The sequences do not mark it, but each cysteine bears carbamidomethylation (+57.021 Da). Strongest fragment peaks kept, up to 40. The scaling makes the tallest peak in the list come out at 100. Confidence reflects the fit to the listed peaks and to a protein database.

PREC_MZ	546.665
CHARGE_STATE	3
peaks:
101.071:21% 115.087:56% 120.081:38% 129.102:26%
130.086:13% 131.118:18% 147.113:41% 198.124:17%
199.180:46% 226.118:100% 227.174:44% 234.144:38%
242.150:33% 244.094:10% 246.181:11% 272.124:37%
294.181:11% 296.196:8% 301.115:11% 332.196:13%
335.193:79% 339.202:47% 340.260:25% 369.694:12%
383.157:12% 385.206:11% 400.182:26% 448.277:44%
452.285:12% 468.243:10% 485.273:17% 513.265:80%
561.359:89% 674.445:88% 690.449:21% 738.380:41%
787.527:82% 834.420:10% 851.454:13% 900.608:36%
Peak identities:
y1 +K: 147.11
y2 +S: 234.14
y3 +T: 335.19
y4 +L: 448.28
y5 +L: 561.36
y6 +L: 674.45
y7 +L: 787.53
y8 +L: 900.61
b2 +IQ: 242.15
b5 +DGV: 513.27
b7 +PQ: 738.38
b8 +L: 851.45
y1-H2O: 129.10
y1-NH3: 130.09
a5: 485.27
int PQ-CO: 198.12
int LL-CO: 199.18
int PQ: 226.12
int LL: 227.17
int QD: 244.09
int DGV: 272.12
int QDG: 301.12
int PQL: 339.20
int LLL: 340.26
int QDGV: 400.18
int PQLL: 452.29
immonium Q: 101.07
Best hit: IQDGVPQLLLLLTSK, 99%
Formula: C75H132N18O22; Bonds covered: 10 of 14; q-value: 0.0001; From protein: Uncharacterized protein col6a3 isoform X1 (col6a3, A0AC58GGD6); Observed mass: 1636.973 Da; Stretches of unproven order: I1-Q2, D3-V5, P6-Q7

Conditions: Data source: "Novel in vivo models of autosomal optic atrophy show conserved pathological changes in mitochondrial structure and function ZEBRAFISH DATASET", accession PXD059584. Species: Danio rerio. Digest: trypsin. MS/MS acquired on Q Exactive. Charge deconvolution was applied to those fragments whose charge was readable.